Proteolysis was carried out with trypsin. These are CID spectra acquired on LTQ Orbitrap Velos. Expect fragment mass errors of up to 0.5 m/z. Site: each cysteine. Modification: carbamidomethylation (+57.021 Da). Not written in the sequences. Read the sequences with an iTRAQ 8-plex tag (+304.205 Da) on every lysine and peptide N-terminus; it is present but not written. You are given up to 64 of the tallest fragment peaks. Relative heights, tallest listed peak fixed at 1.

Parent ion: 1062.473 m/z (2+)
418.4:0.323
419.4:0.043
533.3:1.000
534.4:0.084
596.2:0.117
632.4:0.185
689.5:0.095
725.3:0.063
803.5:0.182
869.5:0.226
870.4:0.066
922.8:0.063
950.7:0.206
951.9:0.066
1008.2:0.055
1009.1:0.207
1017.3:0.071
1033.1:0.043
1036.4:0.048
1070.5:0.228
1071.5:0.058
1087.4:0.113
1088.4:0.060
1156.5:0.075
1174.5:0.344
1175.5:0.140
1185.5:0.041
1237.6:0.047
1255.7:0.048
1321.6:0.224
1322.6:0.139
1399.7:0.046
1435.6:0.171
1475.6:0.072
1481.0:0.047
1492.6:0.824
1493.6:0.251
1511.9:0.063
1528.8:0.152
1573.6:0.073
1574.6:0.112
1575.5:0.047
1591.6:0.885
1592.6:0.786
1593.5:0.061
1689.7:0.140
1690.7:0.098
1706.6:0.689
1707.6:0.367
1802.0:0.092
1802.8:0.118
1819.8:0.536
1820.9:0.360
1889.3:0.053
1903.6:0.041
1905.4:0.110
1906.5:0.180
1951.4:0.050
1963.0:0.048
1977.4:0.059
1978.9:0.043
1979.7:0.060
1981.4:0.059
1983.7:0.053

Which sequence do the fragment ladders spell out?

Neutral mass 2122.931 Da (precursor m/z 1062.473, 2+).

y ladder as read from the C-terminus, with water plus a proton (19.018) as the base:
y? 596.2: +577.2 = an unread stretch
y? 725.3: +129.1 = E
y? 869.5: +144.2 = a gap consistent with G + S
y? 1087.4: +217.9 = a gap consistent with A + F, or A + M(+15.99), or M + S
y? 1174.5: +87.1 = S
y? 1321.6: +147.1 = F
y? 1435.6: +114.0 = N
y? 1492.6: +57.0 = G
y? 1591.6: +99.0 = V
y? 1706.6: +115.0 = D
Taking the last y ion from MH+ leaves 417.3 = L/I with the terminal +304.21

From a start of one proton (1.007), the b ions read from the N-terminal end:
b1 418.4: +417.4 = L/I with the terminal +304.21
b2 533.3: +114.9 = D
b3 632.4: +99.1 = V
b4 689.5: +57.1 = G
b5 803.5: +114.0 = N
b6 950.7: +147.2 = F
b? 1255.7: +305.0 = an unread stretch
b? 1399.7: +144.0 = a gap consistent with G + S
b? 1528.8: +129.1 = E
Remainder from the last b ion to MH+ minus water: 577.1 = an unread stretch

The steps fix LDVGNFS[217.9][144.0]E[577.2], where a mass stands for residues that they leave open. Read L as L or I.

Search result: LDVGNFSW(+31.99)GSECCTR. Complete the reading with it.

W(+31.99) accounts for the 217.9 gap (calc. 218.069).
GS accounts for the 144.0 gap (calc. 144.053).
C(+57.02)C(+57.02)TR accounts for the 577.2 gap (calc. 577.210).
Total: 2122.935 Da calculated, 2122.931 Da from the precursor.

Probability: 0.90
Annotation:
y4 596.2
y5 725.3
y7 869.5
y8 1087.4
y9 1174.5
y10 1321.6
y11 1435.6
y12 1492.6
y13 1591.6
y14 1706.6
b1 418.4
b2 533.3
b3 632.4
b4 689.5
b5 803.5
b6 950.7
b8 1255.7
b10 1399.7
b11 1528.8
y8-NH3 1070.5
y9-H2O 1156.5
y12-NH3 1475.6
y13-H2O 1573.6
y13-NH3 1574.6
y14-NH3 1689.7
b8-H2O 1237.6
b11-NH3 1511.9
a6 922.8
b1 13C 419.4
b2 13C 534.4
y7 13C 870.4
b6 13C 951.9
y8-NH3 13C 1071.5
y8 13C 1088.4
y9 13C 1175.5
y10 13C 1322.6
y12 13C 1493.6
y13-NH3 13C 1575.5
y13 13C 1592.6
y14-NH3 13C 1690.7
y14 13C 1707.6